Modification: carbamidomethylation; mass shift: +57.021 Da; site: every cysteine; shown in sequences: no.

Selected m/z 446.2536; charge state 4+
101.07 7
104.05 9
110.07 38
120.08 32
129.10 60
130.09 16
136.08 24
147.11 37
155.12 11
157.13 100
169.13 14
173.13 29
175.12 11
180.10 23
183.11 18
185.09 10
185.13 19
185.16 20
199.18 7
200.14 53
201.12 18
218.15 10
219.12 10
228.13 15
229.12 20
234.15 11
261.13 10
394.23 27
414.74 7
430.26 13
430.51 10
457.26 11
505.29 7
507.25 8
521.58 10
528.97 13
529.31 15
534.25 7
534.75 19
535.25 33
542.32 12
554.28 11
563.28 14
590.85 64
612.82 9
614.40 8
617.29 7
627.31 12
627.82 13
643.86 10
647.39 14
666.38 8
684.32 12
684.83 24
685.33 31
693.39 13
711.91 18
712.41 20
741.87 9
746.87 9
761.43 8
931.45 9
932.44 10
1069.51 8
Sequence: IM(+15.99)VELPGIKEPERVR, probability 99%
PTMs: oxidation on M2; Formula: C78H136N22O23S; Bond coverage: 7 of 14; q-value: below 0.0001; Observed mass: 1780.985 Da; Order taken from the database: I1-M2, G7-I8, K9-V14
Assigned peaks:
* 104.05 = imm M
* 175.12 = y(1)
* 261.13 = b(2)
* 394.23 = y(10)+++
* 430.26 = parent-CH4SO++++
* 430.51 = parent-CH4SO++++ isotope
* 457.26 = y(7)++
* 505.29 = y(8)-NH3++
* 542.32 = y(9)++
* 590.85 = y(10)++
* 647.39 = y(11)++
* 711.91 = y(12)++
* 712.41 = y(12)++ isotope
* 761.43 = y(13)++

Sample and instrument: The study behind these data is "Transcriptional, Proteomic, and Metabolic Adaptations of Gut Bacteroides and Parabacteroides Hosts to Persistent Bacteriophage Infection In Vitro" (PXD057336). Protease used: trypsin. Instrument = Orbitrap Exploris 480; fragmentation = HCD.